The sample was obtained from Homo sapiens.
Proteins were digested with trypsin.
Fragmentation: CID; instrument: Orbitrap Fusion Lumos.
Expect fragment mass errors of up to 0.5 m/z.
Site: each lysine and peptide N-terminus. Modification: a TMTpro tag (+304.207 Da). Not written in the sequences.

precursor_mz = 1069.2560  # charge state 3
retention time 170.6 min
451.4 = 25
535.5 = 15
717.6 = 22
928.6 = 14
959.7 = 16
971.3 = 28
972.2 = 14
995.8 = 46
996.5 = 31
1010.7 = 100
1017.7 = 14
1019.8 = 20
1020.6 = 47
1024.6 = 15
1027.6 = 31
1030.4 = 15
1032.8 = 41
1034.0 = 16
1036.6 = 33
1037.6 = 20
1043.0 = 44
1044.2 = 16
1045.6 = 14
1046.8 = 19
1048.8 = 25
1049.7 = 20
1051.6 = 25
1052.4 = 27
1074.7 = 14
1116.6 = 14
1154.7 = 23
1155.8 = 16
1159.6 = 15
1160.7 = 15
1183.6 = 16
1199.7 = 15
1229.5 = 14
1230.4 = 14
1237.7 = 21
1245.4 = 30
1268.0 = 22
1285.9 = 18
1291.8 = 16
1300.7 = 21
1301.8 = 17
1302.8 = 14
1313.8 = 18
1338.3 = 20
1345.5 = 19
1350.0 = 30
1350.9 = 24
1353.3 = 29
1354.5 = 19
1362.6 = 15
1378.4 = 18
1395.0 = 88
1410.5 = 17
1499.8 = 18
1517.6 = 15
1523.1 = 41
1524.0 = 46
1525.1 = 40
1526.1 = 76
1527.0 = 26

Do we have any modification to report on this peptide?
The answer is no.

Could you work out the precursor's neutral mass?
The value is 3204.746 Da, the product of (m/z − 1.00728) and 3.

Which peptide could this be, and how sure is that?
ILADLEDYLNELWEDKEGK
Match probability: 99%

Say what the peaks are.
y1+ at 451.4, y4++ at 535.5, b4+ at 717.6, y10++ at 928.6, b6+ at 959.7, y4-H2O+ at 1051.6, b7+ at 1074.7, b8+ at 1237.7, y15++ at 1245.4, y6+ at 1313.8, y17++ at 1338.3, b17++ at 1350.0, b18++ at 1378.4, y18++ at 1395.0, y7+ at 1499.8

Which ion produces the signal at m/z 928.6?
At m/z 928.6: y10++, corresponding to the last 10 residues (NELWEDKEGK), charge 2+.

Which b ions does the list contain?
b4, b6, b7, b8, b17 and b18.